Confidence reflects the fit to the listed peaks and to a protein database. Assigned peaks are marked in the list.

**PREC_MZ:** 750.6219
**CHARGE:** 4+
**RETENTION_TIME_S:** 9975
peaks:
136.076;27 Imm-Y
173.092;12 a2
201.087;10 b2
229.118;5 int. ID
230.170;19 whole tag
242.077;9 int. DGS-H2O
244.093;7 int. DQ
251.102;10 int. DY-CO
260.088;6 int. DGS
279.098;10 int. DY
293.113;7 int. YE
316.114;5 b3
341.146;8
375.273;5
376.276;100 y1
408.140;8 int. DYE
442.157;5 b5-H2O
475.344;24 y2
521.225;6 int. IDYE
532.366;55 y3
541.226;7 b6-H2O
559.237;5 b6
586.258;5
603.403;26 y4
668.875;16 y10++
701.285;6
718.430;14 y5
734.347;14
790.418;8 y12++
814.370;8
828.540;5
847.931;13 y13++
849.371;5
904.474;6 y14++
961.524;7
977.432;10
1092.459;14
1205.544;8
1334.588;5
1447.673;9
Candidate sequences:
1) AEDGSVIDYELIDQDARDLYDAGVK(tmt), 99%
Mods: a TMT 6/10/11-plex tag on K25 | Calculated monoisotopic mass: 2998.4610 Da | Error: -0.8 ppm | Matched intensity: 79% | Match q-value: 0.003 | Protein: Annexin A2 (ANXA2, P07355) | Location: 180-204 | Organism: Homo sapiens | Precursor neutral mass: 2998.458 Da

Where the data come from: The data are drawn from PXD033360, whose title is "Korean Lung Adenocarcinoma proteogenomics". Origin (species): Homo sapiens. Experimental condition: material: lung tissue; clinical group: never-smoker lung adenocarcinoma without EGFR or ALK alteration; extract: tryptic peptides, high-pH reversed-phase fraction, global proteome; fraction: 3. Digestion of the proteins employed trypsin. Fragmentation by HCD; spectra measured on Q Exactive.